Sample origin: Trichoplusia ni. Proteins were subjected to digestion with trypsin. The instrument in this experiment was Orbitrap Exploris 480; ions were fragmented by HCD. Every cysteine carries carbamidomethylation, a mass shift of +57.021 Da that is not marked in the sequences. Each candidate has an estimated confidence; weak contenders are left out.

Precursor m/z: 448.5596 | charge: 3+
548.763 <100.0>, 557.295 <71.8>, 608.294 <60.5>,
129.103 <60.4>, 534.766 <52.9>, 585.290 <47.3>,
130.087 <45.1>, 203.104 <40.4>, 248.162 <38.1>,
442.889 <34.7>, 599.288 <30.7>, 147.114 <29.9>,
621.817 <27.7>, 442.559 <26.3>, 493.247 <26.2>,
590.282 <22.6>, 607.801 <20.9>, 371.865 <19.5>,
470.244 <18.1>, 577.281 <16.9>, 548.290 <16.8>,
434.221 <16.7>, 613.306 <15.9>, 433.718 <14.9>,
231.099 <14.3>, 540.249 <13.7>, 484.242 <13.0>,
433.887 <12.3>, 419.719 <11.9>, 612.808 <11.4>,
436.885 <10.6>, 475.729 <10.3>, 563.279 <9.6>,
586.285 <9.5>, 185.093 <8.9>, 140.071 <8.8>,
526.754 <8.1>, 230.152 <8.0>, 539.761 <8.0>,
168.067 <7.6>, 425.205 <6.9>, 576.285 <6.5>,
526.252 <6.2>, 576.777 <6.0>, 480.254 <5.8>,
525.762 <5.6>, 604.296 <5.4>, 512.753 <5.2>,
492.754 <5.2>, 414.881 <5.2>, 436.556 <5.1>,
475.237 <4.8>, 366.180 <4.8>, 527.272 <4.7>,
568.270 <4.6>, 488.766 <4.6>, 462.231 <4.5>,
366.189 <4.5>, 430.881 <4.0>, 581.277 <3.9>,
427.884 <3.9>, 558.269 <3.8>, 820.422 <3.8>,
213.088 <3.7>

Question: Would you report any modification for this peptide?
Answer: None.

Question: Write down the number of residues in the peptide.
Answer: The peptide has 11 residues.

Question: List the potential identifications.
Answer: TEHRSERAETK
Probability: 99%

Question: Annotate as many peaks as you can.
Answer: y1-H2O = 129.103 | y1-NH3 = 130.087 | y1 = 147.114 | a2 = 203.104 | b2-H2O = 213.088 | y2-H2O = 230.152 | b2 = 231.099 | y2 = 248.162 | y9+++ = 371.865 | y10+++ = 414.881 | p-H2O+++ = 442.559 | p-NH3+++ = 442.889 | b8-H2O++ = 475.237 | b8-NH3++ = 475.729 | y8-NH3++ = 480.254 | b8++ = 484.242 | y8++ = 488.766 | b9-H2O++ = 539.761 | b9-NH3++ = 540.249 | y9-H2O++ = 548.290 | b9++ = 548.763 | y9++ = 557.295 | b10-H2O++ = 590.282 | b10++ = 599.288 | y10-H2O++ = 612.808 | y10-NH3++ = 613.306 | y10++ = 621.817 | y7 = 820.422